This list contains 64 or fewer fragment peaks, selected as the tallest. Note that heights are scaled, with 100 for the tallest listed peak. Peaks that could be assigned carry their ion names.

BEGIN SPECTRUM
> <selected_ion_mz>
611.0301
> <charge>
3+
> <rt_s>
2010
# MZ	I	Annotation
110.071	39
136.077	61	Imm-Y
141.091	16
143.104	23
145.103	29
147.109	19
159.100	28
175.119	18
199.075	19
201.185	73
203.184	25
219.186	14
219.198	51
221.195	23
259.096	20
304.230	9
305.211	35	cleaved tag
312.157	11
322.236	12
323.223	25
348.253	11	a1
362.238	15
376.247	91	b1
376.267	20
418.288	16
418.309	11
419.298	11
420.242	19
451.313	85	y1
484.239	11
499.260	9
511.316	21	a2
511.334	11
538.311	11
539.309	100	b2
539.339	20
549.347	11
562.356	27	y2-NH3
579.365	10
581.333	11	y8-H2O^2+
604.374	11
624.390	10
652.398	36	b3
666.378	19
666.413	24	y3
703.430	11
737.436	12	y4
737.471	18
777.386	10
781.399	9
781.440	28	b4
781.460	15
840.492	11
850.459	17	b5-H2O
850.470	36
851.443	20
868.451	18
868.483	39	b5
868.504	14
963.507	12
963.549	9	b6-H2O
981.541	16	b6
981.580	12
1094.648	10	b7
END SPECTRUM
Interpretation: [iTRAQ8plex]-AYLESLLASQK[iTRAQ8plex]
Assignment confidence: confident, 99%
PTMs: an iTRAQ 8-plex tag on the N-terminus and an iTRAQ 8-plex tag on K11
Chemical formula: C69[13C]14H139N19[15N]2O24
Theoretical neutral mass: 1830.0712 Da
Share of listed intensity explained: 42%
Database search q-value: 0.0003
Order not fixed by the main ion series: S9-Q10

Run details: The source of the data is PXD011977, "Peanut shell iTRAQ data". The sample under study is from Arachis hypogaea. Conditions of this sample: run type: fraction series; material: shell; extract: high-pH reversed-phase peptide fraction; itraq channels: mixed treatment conditions. Digestion of the proteins employed trypsin. Instrument used: TripleTOF 5600.